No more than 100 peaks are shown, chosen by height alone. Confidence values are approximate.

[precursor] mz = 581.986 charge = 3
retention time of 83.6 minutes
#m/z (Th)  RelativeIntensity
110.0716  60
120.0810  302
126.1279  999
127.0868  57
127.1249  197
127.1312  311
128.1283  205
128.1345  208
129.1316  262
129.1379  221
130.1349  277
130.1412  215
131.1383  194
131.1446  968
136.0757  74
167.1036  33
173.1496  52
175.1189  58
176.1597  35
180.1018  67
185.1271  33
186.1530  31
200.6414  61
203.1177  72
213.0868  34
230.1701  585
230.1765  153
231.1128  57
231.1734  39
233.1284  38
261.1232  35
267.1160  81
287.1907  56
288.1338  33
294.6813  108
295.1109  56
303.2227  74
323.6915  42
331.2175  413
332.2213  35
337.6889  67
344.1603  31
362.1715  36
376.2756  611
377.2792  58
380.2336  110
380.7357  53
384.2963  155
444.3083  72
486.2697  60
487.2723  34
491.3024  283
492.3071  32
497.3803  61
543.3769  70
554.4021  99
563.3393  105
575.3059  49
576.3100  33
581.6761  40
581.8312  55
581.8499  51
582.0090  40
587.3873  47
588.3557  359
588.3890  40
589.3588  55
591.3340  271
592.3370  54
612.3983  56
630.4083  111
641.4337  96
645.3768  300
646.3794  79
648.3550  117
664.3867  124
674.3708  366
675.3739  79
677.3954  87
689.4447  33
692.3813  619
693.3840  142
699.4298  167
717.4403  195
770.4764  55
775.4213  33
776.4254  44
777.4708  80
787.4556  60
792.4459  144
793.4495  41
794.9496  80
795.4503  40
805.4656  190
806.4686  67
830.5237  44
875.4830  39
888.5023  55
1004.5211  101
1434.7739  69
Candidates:
1. (+229.16)-TPYTIM(+15.99)FGPDK(+229.16): 99%
Modifications: a TMT 6/10/11-plex tag on the N-terminus, oxidation on M6 and a TMT 6/10/11-plex tag on K11 | Chemical formula: C75[13C]8H128N14[15N]2O22S | Intensity explained: 75% | Backbone bonds with an ion: 9 of 10 | Source protein: Calnexin (CANX, P27824) | Order not fixed by the main ion series: P2-Y3
Peak identities: 126.1279 = tag reporter, 131.1446 = tag reporter, 692.3813 = b4, 376.2756 = y1, 230.1701 = cleaved tag, 331.2175 = b1, 674.3708 = b4-H2O, 588.3557 = y3, 127.1312 = tag reporter, 120.0810 = Imm-F, 645.3768 = y4, 491.3024 = y2, 130.1349 = tag reporter, 591.3340 = b3, 129.1316 = tag reporter, 129.1379 = tag reporter, 130.1412 = tag reporter, 128.1345 = tag reporter, 128.1283 = tag reporter, 127.1249 = tag reporter, 131.1383 = tag reporter, 805.4656 = b5, 792.4459 = y5, 693.3840 = b4 isotope, 664.3867 = a4, 294.6813 = y3++, 563.3393 = a3, 267.1160 = internal M(+15.99)F-CO, 777.4708 = a5, 646.3794 = y4 isotope, 675.3739 = b4-H2O isotope, 136.0757 = Imm-Y, 303.2227 = a1, 806.4686 = b5 isotope, 787.4556 = b5-H2O, 377.2792 = y1 isotope, 295.1109 = internal M(+15.99)F, 888.5023 = b6-CH4SO, 589.3588 = y3 isotope, 592.3370 = b3 isotope, 793.4495 = y5 isotope, 231.1734 = cleaved tag isotope, 875.4830 = y6-CH4SO, 233.1284 = internal PY-CO, 362.1715 = internal PYT, 332.2213 = b1 isotope, 261.1232 = internal PY, 213.0868 = internal PD, 775.4213 = y5-NH3, 492.3071 = y2 isotope, 344.1603 = internal PYT-H2O

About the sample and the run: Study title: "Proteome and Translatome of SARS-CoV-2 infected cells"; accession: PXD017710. Organism: Homo sapiens. Sample details: run type: fraction series; material: cells; fraction: 6. The protease here was trypsin. The instrument in this experiment was Q Exactive HF; ions were fragmented by HCD.